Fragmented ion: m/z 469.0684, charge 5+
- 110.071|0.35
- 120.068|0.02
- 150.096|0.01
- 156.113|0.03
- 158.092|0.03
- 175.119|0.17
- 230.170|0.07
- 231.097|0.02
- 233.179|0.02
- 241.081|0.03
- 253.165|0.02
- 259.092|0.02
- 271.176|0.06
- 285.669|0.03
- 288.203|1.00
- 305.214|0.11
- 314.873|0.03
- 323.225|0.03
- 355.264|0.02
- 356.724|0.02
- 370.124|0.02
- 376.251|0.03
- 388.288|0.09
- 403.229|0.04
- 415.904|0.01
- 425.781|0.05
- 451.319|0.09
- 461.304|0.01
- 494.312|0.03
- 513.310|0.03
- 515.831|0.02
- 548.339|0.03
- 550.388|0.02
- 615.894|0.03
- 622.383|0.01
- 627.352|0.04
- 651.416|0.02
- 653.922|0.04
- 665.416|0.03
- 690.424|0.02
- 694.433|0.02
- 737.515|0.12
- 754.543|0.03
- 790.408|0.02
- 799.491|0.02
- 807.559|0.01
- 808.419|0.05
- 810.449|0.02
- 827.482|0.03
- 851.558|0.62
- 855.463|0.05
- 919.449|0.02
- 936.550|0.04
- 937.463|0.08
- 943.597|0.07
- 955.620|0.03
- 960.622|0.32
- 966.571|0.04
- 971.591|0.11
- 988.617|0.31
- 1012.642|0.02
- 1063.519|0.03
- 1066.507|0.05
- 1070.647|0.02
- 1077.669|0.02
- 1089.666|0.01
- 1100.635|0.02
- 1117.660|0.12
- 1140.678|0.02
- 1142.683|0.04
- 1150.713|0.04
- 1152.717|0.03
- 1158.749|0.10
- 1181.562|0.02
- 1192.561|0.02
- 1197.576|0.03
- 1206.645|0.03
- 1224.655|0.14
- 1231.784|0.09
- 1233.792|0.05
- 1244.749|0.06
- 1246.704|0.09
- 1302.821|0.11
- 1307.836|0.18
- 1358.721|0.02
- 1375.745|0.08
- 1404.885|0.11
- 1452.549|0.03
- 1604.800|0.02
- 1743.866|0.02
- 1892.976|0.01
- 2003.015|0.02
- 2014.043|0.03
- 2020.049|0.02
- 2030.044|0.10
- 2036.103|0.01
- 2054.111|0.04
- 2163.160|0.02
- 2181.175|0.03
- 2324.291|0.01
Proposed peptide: [+304.2071]-K[+304.2071]NHEEEMK[+304.2071]DLR (almost certain)
Mods: a TMTpro tag on the N-terminus, a TMTpro tag on K1 and a TMTpro tag on K8; Theoretical neutral mass: 2340.3042 Da; Share of listed intensity explained: 60%; Bonds covered: 9 of 10; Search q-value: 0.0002; Protein match: Keratin, type I cytoskeletal 10 (KRT10, P13645); Protein positions: 285-295; Species: Homo sapiens; Precursor neutral mass: 2340.306 Da; Stretches of unproven order: M7-K8
Peak identities:
* 110.07 = Imm-H
* 158.09 = y1-NH3+
* 175.12 = y1+
* 231.10 = internal-EE-CO
* 241.08 = internal-EE-H2O
* 259.09 = internal-EE
* 271.18 = y2-NH3+
* 288.20 = y2+
* 305.21 = tag ion
* 403.23 = y3+
* 548.34 = internal-K[+304.2071]D
* 737.52 = b1+
* 808.42 = internal-EMK[+304.2071]D
* 851.56 = b2+
* 960.62 = a3+
* 966.57 = y5+
* 971.59 = b3-NH3+
* 988.62 = b3+
* 1089.67 = a4+
* 1100.64 = b4-NH3+
* 1117.66 = b4+
* 1206.65 = y7-H2O+
* 1224.66 = y7+
* 1246.70 = b5+
* 1358.72 = b6-NH3+
* 1375.75 = b6+
* 1604.80 = y10+
* 2036.10 = b9-H2O+
* 2054.11 = b9+

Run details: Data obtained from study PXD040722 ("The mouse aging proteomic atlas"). Sample species: Mus musculus. The sample: strain: C57BL/6J; genotype: wild type; mixed in run: ages 6, 15, 24 and 30 months. The proteins had been digested by trypsin. MS instrument: Orbitrap Fusion Lumos.